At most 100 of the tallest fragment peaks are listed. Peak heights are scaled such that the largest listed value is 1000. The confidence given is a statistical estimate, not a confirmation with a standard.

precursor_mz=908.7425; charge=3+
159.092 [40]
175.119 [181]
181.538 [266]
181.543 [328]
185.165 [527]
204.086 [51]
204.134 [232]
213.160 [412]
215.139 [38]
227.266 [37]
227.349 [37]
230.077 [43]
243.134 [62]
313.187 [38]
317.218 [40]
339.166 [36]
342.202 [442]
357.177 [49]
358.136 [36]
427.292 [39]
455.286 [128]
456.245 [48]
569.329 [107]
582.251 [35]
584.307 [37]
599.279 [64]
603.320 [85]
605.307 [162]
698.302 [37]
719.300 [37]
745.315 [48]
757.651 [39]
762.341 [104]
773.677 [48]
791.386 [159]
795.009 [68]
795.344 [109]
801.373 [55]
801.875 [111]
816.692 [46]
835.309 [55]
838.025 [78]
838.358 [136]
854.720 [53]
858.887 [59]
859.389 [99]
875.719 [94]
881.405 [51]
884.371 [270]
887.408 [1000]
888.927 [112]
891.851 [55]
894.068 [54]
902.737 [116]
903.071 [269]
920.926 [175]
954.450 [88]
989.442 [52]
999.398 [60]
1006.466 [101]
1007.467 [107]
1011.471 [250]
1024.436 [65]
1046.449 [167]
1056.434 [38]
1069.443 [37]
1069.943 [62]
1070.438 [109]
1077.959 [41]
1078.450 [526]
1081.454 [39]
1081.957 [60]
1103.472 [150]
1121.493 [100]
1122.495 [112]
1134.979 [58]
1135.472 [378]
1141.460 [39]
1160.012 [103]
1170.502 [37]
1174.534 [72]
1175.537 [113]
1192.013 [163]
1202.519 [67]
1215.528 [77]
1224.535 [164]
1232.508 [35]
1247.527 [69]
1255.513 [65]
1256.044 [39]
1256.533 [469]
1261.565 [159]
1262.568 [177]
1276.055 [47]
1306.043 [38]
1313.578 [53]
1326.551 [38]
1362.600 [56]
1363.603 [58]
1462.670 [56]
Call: not identified

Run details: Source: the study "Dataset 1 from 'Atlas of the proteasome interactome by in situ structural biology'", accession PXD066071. Species: Homo sapiens. Protein digestion was performed with trypsin. Instrument | Orbitrap Eclipse.